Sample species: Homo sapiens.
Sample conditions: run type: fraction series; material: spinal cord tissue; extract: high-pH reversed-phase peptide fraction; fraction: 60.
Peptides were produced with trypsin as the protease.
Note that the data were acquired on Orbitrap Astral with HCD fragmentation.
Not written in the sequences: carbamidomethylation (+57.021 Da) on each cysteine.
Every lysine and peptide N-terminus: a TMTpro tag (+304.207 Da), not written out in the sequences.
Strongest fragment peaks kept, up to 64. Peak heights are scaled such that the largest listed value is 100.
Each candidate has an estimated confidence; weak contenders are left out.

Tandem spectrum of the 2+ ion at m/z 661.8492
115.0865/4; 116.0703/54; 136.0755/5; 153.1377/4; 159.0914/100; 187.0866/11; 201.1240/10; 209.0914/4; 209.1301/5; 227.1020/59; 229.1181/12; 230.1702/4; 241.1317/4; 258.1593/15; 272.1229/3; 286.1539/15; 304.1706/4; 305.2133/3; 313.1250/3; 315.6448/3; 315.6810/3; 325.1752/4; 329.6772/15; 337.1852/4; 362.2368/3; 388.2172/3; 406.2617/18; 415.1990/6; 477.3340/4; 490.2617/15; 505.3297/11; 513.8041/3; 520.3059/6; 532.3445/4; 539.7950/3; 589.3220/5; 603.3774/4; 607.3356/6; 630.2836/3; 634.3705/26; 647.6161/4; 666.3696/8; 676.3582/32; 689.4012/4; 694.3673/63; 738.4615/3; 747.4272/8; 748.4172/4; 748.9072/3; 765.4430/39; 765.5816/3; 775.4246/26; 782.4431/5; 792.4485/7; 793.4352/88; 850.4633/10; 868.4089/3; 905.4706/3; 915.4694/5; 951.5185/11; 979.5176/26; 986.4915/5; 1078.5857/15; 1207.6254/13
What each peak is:
y1 +P: 116.07
b1 +T: 406.26
b2 +N: 520.31
b3 +S: 607.34
b4 +S: 694.37
b5 +V: 793.44
b6 +W: 979.52
b7 +V: 1078.59
b8 +E: 1207.63
y2-H2O: 227.10
b3-H2O: 589.32
b4-H2O: 676.36
b5-H2O: 775.42
a4: 666.37
a5: 765.44
a6: 951.52
internal VE-CO: 201.12
internal VE: 229.12
internal VW-CO: 258.16
internal VW: 286.15
internal WVE: 415.20
W immonium: 159.09
cleaved tag: 305.21
Peptide call: TNSSVWVEP
Chance of being right: 99%
Modifications: only the fixed ones; Elemental formula: C53[13C]7H92N12[15N]2O19; Share of listed intensity explained: 73%; Source protein: F-box only protein 2 (FBXO2, Q9UK22); Protein positions: 288-296; Termini: one end was not made by the enzyme; Order taken from the database: none